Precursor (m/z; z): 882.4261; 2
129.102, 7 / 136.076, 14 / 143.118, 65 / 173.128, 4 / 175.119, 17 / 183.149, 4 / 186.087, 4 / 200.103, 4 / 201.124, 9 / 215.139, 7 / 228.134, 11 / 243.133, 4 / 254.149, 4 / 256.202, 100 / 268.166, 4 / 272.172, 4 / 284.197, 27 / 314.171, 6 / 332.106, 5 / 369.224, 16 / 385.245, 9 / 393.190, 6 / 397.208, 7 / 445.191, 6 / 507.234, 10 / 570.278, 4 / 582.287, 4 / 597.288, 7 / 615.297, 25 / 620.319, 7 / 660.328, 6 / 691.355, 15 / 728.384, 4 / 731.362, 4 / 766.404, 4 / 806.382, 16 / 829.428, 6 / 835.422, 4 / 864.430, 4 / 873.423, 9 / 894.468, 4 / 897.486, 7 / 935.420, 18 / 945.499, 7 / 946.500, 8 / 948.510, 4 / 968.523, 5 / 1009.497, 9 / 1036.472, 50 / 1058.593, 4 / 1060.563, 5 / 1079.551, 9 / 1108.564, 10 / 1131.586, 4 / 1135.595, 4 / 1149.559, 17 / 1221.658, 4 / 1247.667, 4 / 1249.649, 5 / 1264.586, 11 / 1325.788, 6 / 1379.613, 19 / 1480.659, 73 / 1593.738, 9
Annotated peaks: a2 (256.202); y13 (1480.659); a1 (143.118); y9 (1036.472); b2 (284.197); b5 (615.297); y12 (1379.613); y8 (935.420); y1 (175.119); y10 (1149.559); y7 (806.382); y6 (691.355); y11 (1264.586); internal-LN (228.134); y4 (507.234); parent-H2O 2+ (873.423); b3 (385.245); y14 (1593.738); internal-LT (215.139); b5-H2O (597.288); y5 (620.319); internal-LTDD (445.191); b7 (829.428); y3 (393.190); internal-TDD (332.106); b6 (728.384)
Candidates, best first:
#1 [Carbamidomethyl]-LLTDDITEDALNSMR (prob. 0.80)
Neutral mass: 1762.838 Da

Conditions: Sample details: organism: Synechococcus; treatment: cyanophage infection. Digestion of the proteins employed trypsin. Peptides were fragmented with HCD and the spectra were recorded on Q Exactive.